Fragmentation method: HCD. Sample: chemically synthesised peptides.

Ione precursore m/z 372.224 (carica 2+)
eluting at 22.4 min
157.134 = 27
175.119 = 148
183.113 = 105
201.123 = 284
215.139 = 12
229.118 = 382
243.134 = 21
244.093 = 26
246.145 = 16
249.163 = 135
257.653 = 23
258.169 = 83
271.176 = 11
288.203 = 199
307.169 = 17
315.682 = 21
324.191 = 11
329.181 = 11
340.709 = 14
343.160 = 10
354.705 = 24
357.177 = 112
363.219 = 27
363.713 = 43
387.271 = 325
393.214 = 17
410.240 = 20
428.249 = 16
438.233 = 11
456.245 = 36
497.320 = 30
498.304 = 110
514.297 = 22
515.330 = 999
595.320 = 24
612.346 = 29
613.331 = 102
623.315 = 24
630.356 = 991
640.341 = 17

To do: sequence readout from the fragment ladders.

The precursor is at m/z 372.224, its charge is 2+, and its neutral mass is 742.433 Da.

y ladder as read from the C-terminus, with water plus a proton (19.018) as the base:
y1 175.119: +156.101 = R
y2 288.203: +113.084 = L/I
y3 387.271: +99.068 = V
y4 515.330: +128.059 = Q
y5 630.356: +115.026 = D
Mass difference, last y ion to MH+: 113.08 = L/I

b ladder from the N-terminus, baseline proton = 1.007:
b2 229.118: +228.111 = a gap (could be D + L/I, or E + V, or M + P, in either order)
b3 357.177: +128.059 = Q
b4 456.245: +99.068 = V
The whole peptide (MH+ - H2O) lies 269.19 above the last b ion, matching a gap (could be L/I + R, in either order)

Result: LDQVIR, 742.434 Da (calculated). Caveat: nothing in these steps tells L from I.

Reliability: 98%
Annotated peaks: y1 175.119 | y2 288.203 | y3 387.271 | y4 515.330 | y4^2+ 258.169 | y5 630.356 | y5^2+ 315.682 | b2 229.118 | b3 357.177 | b4 456.245 | y2-NH3 271.176 | y4-H2O 497.320 | y4-NH3 498.304 | y5-H2O 612.346 | y5-NH3 613.331 | y5-NH3^2+ 307.169 | b4-H2O 438.233 | a2 201.123 | a3 329.181 | a4 428.249 | parent-H2O^2+ 363.219 | parent-NH3^2+ 363.713 | DQ internal 244.093 | DQV internal 343.160